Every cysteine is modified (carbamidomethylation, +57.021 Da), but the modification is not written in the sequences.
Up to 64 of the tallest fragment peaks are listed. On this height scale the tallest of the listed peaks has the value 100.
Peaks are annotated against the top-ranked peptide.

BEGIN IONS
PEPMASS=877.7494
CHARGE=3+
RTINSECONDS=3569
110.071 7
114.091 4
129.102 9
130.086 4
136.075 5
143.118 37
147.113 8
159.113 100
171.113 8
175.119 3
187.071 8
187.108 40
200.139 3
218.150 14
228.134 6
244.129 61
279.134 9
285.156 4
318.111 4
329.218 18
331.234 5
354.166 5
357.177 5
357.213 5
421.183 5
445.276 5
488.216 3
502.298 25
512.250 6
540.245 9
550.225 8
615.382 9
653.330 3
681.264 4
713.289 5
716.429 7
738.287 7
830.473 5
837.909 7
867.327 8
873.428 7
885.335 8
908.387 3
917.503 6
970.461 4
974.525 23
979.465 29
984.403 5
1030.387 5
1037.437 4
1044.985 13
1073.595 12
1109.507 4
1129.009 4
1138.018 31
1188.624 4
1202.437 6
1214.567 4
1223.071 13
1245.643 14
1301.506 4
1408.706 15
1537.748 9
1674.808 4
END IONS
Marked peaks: [(110.071, "imm(H)"), (129.102, "y(1)-H2O"), (130.086, "y(1)-NH3"), (136.075, "imm(Y)"), (143.118, "internal GI-CO"), (147.113, "y(1)"), (159.113, "a(2)"), (171.113, "internal GI"), (187.071, "internal GE"), (187.108, "b(2)"), (200.139, "y(2)-H2O"), (218.150, "y(2)"), (228.134, "internal NI"), (244.129, "b(3)"), (285.156, "internal IGN"), (318.111, "internal GEM"), (329.218, "a(4)"), (331.234, "y(3)"), (357.177, "internal GIGE"), (357.213, "b(4)"), (421.183, "internal PDAH"), (445.276, "y(4)"), (502.298, "y(5)"), (550.225, "internal PDAHE"), (615.382, "y(6)"), (713.289, "internal PDAHEY"), (716.429, "y(7)"), (830.473, "y(8)"), (837.909, "y(16)++"), (873.428, "y(17)++"), (917.503, "y(9)"), (970.461, "y(19)-H2O++"), (974.525, "y(10)"), (979.465, "y(19)++"), (1044.985, "y(20)++"), (1073.595, "y(11)"), (1109.507, "y(21)++"), (1129.009, "y(22)-H2O++"), (1138.018, "y(22)++"), (1188.624, "y(12)"), (1214.567, "y(24)-NH3++"), (1223.071, "y(24)++"), (1245.643, "y(13)"), (1408.706, "y(14)"), (1537.748, "y(15)"), (1674.808, "y(16)")]
ID: SVGIGEMPDAHEYGDVGSNTIGNIAK
Assignment confidence: 0.99
Modified residues: none; Elemental formula: C111H175N31O41S; Monoisotopic mass: 2630.2282 Da; Mass error: -0.7 ppm; Matched intensity: 87%; Bond coverage: 23 of 25; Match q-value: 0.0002; Measured neutral mass: 2630.226 Da; Peptide ends: one end was not made by the enzyme

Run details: Peptides were produced with trypsin as the protease. Mass spectrometer Orbitrap Exploris 480, fragmentation HCD.